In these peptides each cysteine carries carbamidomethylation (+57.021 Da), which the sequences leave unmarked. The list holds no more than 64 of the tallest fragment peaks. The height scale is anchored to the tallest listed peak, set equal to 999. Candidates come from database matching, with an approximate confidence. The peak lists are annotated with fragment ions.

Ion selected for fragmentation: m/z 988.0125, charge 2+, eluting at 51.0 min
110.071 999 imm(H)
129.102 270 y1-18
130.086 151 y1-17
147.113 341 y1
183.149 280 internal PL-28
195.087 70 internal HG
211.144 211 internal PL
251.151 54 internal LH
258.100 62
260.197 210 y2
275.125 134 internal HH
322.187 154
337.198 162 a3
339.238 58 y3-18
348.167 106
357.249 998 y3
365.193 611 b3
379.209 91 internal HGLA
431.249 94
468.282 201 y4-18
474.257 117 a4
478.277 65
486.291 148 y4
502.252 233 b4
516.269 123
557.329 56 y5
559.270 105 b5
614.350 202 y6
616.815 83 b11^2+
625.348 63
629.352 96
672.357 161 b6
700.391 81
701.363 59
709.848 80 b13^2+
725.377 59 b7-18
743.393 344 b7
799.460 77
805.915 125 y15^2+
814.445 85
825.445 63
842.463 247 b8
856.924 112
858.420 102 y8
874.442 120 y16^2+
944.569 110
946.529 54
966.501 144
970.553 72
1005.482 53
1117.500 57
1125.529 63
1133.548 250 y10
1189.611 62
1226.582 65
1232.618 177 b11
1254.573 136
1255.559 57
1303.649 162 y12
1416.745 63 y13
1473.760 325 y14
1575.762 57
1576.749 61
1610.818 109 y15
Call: [+43.0058]-ALHHGLAVFQDEGAEPLK
Estimated confidence: near certain, 99%
Monoisotopic mass: 1973.9959 Da
Precursor error: +7.3 ppm
Order not shown by the fragments: A1-L2, F9-Q10

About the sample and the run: Sample: Homo sapiens. Recorded for this sample: clinical group: histologically normal; time: adult; material: lung; extract: basic reversed-phase peptide fractionation; method: basic reversed-phase fractionation, LTQ Orbitrap Velos; fraction: 21. Fragmentation technique: HCD.